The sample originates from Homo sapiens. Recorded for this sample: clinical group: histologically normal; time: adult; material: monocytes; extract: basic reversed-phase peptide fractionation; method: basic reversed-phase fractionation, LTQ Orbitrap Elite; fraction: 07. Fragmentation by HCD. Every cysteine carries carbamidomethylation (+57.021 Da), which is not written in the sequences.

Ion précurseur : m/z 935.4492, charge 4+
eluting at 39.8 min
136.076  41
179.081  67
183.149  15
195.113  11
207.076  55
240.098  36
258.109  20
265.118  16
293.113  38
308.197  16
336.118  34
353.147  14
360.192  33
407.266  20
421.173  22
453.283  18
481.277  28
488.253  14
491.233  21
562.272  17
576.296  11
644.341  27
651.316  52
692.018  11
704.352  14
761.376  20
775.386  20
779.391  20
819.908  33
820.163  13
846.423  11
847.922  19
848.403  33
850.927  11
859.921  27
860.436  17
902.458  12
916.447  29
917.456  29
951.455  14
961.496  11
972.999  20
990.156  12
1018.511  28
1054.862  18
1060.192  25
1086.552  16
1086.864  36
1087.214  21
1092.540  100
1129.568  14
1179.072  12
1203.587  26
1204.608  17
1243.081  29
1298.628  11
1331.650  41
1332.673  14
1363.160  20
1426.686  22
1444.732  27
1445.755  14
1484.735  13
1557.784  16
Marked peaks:
y_5 576.296
y_6 704.352
y_7 761.376
y_8 848.403
y_9 961.496
y_10 1018.511
y_12 1203.587
y_13 1331.650
y_14 1444.732
y_16++ 859.921
y_17++ 917.456
y_22++ 1179.072
y_24++ 1243.081
y_28++ 1484.735
y_28+++ 990.156
y_30+++ 1060.192
y_31+++ 1092.540
b_1 207.076
b_2 336.118
y_16-H2O++ 850.927
y_25-NH3++ 1298.628
y_27-NH3++ 1426.686
a_1 179.081
int PP 195.113
int EQ-H2O 240.098
int EQ 258.109
int PPL 308.197
int PPLV 407.266
Y immonium 136.076
Assignment: [+43.0058]-YEQPPLVQQQGAGSEHIDHHIQGQGLSGQGLCAR
Est. probability: 99%
Calculated monoisotopic mass: 3737.7717 Da
Precursor mass error: -1.1 ppm
Explained intensity: 53%
Source protein: Drebrin-like protein (DBNL, Q9UJU6)
Residues: 344-377
Observed mass: 3737.768 Da
Order taken from the database: P5-L6, V7-Q10, G11-A12, G13-I17, G23-Q24, G30-R34